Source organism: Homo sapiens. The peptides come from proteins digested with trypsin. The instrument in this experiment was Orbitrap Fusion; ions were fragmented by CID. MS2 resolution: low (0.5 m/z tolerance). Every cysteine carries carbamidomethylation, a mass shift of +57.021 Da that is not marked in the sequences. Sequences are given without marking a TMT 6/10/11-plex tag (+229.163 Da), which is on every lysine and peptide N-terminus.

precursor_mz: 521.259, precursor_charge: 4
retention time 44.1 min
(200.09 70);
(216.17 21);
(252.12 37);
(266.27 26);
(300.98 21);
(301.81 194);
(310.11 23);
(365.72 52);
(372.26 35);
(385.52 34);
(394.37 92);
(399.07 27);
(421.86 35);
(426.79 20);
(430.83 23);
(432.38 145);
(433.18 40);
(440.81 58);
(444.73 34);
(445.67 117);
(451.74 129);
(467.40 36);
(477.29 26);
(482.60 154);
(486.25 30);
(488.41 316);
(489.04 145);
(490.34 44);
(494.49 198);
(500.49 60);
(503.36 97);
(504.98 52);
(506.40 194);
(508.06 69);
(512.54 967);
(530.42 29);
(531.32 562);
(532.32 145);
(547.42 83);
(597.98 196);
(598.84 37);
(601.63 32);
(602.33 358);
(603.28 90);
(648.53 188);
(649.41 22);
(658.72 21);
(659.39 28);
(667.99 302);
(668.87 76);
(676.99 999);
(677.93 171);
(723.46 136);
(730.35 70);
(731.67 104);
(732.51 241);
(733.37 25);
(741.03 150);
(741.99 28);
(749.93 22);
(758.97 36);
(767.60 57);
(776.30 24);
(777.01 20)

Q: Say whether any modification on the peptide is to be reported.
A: No, none.

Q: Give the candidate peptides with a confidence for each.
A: DSVAQGTTNVHSSEHAGR
How sure: firm, 99%

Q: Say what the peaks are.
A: 301.81 is b4²⁺, 394.37 is b6²⁺, 432.38 is b2, 433.18 is b2 M+1, 451.74 is y13³⁺, 490.34 is y9²⁺, 494.49 is y14³⁺, 503.36 is a3, 531.32 is b3, 532.32 is b3 M+1, 547.42 is y10²⁺, 597.98 is y11²⁺, 602.33 is b4, 603.28 is b4 M+1, 648.53 is y12²⁺, 667.99 is y13-H2O²⁺, 676.99 is y13²⁺, 730.35 is b5, 741.03 is y14²⁺

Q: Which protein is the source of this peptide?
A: Proliferation marker protein Ki-67 (MKI67, P46013), residues 173 to 190.

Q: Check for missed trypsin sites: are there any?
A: No site was missed.

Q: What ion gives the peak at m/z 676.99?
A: The peak at m/z 676.99 belongs to y13²⁺, i.e. the last 13 residues (GTTNVHSSEHAGR), charge 2+.